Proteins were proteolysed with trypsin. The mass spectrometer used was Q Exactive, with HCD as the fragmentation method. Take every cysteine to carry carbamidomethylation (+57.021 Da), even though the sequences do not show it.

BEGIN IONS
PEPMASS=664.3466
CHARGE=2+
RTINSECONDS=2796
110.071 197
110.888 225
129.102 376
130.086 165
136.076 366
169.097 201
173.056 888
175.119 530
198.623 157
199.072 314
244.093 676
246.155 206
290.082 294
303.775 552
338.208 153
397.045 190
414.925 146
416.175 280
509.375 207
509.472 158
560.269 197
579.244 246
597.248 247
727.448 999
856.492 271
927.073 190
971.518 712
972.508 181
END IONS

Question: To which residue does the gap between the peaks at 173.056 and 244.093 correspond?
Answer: Gap: 71.037 | Match: alanine (A) | Residue mass: 71.037

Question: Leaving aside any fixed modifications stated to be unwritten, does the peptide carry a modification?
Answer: No reportable modification.

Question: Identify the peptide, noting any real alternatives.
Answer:
- DGAIDEPALSLAR (confidence 0.99)

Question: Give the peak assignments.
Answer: 169.097 internal-PA, 173.056 b2, 175.119 y1, 244.093 b3, 246.155 y2, 727.448 y7, 856.492 y8, 971.518 y9

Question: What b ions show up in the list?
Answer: b2 and b3.